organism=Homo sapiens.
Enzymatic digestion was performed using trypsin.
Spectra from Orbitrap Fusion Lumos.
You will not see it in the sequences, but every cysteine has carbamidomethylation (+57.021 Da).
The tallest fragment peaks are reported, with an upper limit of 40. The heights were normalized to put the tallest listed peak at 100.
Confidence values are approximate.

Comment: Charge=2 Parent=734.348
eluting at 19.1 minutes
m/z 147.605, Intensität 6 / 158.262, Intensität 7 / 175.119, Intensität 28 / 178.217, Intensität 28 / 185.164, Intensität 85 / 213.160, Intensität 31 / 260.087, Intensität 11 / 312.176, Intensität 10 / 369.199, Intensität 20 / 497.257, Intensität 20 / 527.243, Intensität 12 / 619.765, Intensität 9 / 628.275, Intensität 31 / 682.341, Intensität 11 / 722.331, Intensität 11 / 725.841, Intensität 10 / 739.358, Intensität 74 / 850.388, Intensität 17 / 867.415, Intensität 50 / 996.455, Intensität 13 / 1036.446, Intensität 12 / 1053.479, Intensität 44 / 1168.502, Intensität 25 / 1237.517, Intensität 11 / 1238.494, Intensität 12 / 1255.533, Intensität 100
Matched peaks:
- y1, 175.119
- a2, 185.164
- b2, 213.160
- internal SDG, 260.087
- y2, 312.176
- y3, 369.199
- y4, 497.257
- y10++, 527.243
- y12-NH3++, 619.765
- y12++, 628.275
- y6, 682.341
- y7-NH3, 722.331
- precursor-NH3++, 725.841
- y7, 739.358
- y8-NH3, 850.388
- y8, 867.415
- y9, 996.455
- y10-NH3, 1036.446
- y10, 1053.479
- y11, 1168.502
- y12-H2O, 1237.517
- y12, 1255.533
Proposed peptides: {"VISDGEQGGQQGHR": "very strong, 99%"}
Chemical formula: C58H94N22O23
Intensity explained: 92%
Cleavages seen: 11 of 13
Source protein: Solute carrier family 38 member 10 (SLC38A10, Q9HBR0)
Taxon: Homo sapiens
Precursor neutral mass: 1466.681 Da
Residues whose order the peaks leave open: V1-I2, G9-Q10